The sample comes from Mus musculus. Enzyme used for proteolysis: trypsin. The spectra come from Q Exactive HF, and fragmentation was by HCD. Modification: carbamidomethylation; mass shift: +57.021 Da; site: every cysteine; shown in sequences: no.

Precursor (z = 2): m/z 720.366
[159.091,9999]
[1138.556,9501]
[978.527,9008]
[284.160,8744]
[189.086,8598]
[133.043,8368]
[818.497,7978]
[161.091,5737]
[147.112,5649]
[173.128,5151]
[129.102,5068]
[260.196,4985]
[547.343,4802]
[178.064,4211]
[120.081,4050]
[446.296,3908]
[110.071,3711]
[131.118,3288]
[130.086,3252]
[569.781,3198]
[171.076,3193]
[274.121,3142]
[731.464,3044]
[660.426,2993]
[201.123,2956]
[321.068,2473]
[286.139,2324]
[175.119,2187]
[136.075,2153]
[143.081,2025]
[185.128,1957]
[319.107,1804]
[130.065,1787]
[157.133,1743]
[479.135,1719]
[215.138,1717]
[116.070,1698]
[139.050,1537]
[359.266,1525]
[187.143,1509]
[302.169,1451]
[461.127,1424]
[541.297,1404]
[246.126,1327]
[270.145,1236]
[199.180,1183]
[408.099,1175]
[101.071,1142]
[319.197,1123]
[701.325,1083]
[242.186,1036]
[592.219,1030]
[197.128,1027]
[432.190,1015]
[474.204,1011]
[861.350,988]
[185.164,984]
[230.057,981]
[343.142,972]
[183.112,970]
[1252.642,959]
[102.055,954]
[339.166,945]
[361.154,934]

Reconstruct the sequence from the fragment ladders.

The precursor's neutral mass is 1438.717 Da, given m/z 720.366 and charge 2+.

y ladder, starting at 19.018 for water plus a proton, read from the C-terminus:
y1 147.112: +128.094 = K
y2 260.196: +113.084 = L/I
y3 359.266: +99.070 = V
y4 446.296: +87.030 = S
y5 547.343: +101.047 = T
y6 660.426: +113.083 = L/I
y7 731.464: +71.038 = A
y8 818.497: +87.033 = S
y9 978.527: +160.030 = C(+57.02)
y10 1138.556: +160.029 = C(+57.02)
The last y ion falls 301.17 short of MH+, which corresponds to a gap, not read here

The b series is read from the N-terminus and starts from a proton (1.007):
b2 189.086: +188.079 = tentatively G + M, or S + T, order unknown
b3 302.169: +113.083 = L/I

These singly charged ions give only part of the sequence: [188.079 Da]LCCSALTSVLK. L stands for leucine or isoleucine, which have the same mass.

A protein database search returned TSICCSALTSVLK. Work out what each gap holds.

The gap of 188.079 is TS, calculated 188.080.
Peptide mass: 1438.716 Da (calculated).

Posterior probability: 0.99
Assignments: 129.102 y1-18, 130.086 y1-17, 133.043 C(cam) immonium, 147.112 y1, 157.133 int AL-28, 161.091 a2, 171.076 b2-18, 173.128 int SI-28, 183.112 int SI-18, 185.128 int AL, 187.143 int LT-28, 189.086 b2, 197.128 int LT-18, 201.123 int SI, 215.138 int LT, 242.186 y2-18, 246.126 int IC-28, 260.196 y2, 274.121 int IC, 284.160 b3-18, 302.169 b3, 319.107 int CSA, 321.068 int CC, 343.142 int SIC-18, 359.266 y3, 361.154 int SIC, 408.099 int CCS, 432.190 int CSAL, 446.296 y4, 479.135 int CCSA, 547.343 y5, 569.781 y10^2+, 660.426 y6, 731.464 y7, 818.497 y8, 978.527 y9, 1138.556 y10